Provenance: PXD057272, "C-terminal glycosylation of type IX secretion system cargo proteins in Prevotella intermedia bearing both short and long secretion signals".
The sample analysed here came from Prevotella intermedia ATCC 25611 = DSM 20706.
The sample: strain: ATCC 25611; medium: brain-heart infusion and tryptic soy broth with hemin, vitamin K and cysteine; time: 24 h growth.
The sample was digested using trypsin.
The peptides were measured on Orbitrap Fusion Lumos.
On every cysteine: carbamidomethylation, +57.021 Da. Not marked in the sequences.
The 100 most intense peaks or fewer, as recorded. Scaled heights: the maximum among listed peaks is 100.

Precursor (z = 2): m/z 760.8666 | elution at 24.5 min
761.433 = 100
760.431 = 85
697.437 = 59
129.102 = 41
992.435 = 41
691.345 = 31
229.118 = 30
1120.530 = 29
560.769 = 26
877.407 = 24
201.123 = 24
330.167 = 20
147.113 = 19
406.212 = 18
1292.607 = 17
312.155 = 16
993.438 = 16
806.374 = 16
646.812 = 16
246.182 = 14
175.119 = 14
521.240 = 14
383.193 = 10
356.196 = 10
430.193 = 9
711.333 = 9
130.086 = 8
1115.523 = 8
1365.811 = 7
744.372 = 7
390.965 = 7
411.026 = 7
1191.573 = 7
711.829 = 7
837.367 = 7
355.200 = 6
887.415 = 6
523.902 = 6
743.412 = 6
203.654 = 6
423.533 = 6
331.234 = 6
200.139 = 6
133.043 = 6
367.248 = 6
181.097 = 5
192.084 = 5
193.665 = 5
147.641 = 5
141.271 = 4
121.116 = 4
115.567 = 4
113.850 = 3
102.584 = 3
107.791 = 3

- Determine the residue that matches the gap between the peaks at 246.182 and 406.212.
  The separation is 160.030, consistent with cysteine (C) with carbamidomethylation at residue mass 160.031.

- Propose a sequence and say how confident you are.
  VETAKDAN[Deamidated]GLDCVK, very high

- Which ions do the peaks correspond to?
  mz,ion
129.102,y1-H2O
130.086,y1-NH3
133.043,immonium C(cam)
147.113,y1
200.139,internal-AK
201.123,a2
229.118,b2
246.182,y2
312.155,b3-H2O
330.167,b3
383.193,b4-H2O
406.212,y3
430.193,internal-KDAN[Deamidated]
521.240,y4
560.769,y10 2+
646.812,y12 2+
691.345,y6
711.333,y13 2+
711.829,y13 2+ M+1
806.374,y7
877.407,y8
887.415,b9
992.435,y9
993.438,y9 M+1
1115.523,b11
1120.530,y10
1191.573,y11
1292.607,y12

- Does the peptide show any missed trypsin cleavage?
  1, located after K5.

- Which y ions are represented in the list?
  y1, y2, y3, y4, y6, y7, y8, y9, y10, y11, y12 and y13.